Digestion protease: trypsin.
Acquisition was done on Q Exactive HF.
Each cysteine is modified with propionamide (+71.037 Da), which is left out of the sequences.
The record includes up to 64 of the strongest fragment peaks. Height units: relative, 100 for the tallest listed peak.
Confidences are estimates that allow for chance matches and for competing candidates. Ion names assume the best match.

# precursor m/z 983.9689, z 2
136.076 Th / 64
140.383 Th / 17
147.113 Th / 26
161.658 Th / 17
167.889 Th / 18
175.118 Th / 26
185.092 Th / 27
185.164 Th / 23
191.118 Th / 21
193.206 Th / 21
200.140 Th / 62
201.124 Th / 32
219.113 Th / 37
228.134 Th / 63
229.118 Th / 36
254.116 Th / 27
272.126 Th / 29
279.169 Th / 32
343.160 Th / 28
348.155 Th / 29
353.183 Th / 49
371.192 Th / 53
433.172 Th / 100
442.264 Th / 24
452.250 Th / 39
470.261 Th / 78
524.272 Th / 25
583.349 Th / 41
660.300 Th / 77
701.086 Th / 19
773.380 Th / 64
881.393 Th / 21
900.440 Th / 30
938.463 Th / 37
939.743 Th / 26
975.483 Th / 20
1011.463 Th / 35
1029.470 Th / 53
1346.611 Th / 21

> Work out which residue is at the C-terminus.
Residue: phenylalanine (F).

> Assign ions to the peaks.
136.076 = imm(Y), 185.092 = b2, 200.140 = LN-28 internal, 201.124 = IS internal, 228.134 = LN internal, 229.118 = DL internal, 254.116 = b3-18, 272.126 = b3, 279.169 = y2, 343.160 = DLN internal, 353.183 = b4-18, 371.192 = b4, 433.172 = PGYD internal, 442.264 = a5, 452.250 = b5-18, 470.261 = b5, 583.349 = b6, 660.300 = PGYDLN internal, 900.440 = b9, 938.463 = y8, 1011.463 = b10-18, 1029.470 = b10, 1346.611 = b13

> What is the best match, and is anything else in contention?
{"SPSVVISDDEPGYDLNLF": "99%"}

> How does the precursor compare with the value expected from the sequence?
A theoretical m/z of 983.9677 puts the error at +1.3 ppm.

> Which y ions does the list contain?
y2 and y8.

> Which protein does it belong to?
Hypoxanthine-guanine phosphoribosyltransferase (HPRT1, Q3SZ18), residues 5 to 22.